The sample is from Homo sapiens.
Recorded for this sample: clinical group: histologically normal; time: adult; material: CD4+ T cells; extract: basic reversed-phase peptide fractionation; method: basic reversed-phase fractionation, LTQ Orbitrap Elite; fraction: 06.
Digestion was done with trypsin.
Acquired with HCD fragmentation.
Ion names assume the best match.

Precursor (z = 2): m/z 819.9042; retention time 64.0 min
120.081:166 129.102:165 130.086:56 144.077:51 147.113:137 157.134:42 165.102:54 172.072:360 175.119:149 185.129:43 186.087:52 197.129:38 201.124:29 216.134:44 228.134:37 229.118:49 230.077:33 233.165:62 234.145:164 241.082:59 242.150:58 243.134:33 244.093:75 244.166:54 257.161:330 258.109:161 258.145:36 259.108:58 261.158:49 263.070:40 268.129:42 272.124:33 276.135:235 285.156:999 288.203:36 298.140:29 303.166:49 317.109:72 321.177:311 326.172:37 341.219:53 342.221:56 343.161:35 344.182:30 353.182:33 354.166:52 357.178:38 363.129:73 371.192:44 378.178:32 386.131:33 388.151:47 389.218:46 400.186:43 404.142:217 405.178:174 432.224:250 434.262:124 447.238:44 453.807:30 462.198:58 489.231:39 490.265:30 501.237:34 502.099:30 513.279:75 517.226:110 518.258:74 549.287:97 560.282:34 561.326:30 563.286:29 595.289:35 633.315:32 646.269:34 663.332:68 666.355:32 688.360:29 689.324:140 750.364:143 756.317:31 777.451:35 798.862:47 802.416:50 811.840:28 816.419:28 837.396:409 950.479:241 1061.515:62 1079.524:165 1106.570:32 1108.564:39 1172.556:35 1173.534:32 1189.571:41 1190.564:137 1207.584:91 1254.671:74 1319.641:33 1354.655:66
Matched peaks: 147.11 y1, 234.15 y2, 321.18 y3, 434.26 y4, 549.29 y5, 663.33 y6, 750.36 y7, 837.40 y8, 950.48 y9, 1079.52 y10, 1207.58 y11, 1354.66 y12, 172.07 b2, 285.16 b3, 432.22 b4, 560.28 b5, 689.32 b6, 802.42 b7, 129.10 y1-H2O, 130.09 y1-NH3, 216.13 y2-H2O, 303.17 y3-H2O, 1061.52 y10-H2O, 1189.57 y11-H2O, 1190.56 y11-NH3, 595.29 y11-H2O^2, 144.08 a2, 257.16 a3, 157.13 int. AL-CO, 185.13 int. AL, 201.12 int. IS, 229.12 int. DI, 230.08 int. ND, 233.17 int. LF-CO, 243.13 int. EI, 258.11 int. QE, 261.16 int. LF, 276.14 int. FQ, 317.11 int. SND, 343.16 int. NDI, 353.18 int. QEI-H2O, 371.19 int. QEI, 389.22 int. LFQ, 404.14 int. SSND, 405.18 int. FQE, 518.26 int. LFQE, 120.08 immonium F
Peptide call: [Carbamyl]-GALFQEISSNDISSK (prob. 99%)
Elemental formula: C69H111N19O27
Monoisotopic mass: 1637.7897 Da
Intensity explained: 73%
Backbone bonds with an ion: 13 of 14
Taxon: Homo sapiens
Precursor neutral mass: 1637.794 Da
Order not shown by the fragments: G1-A2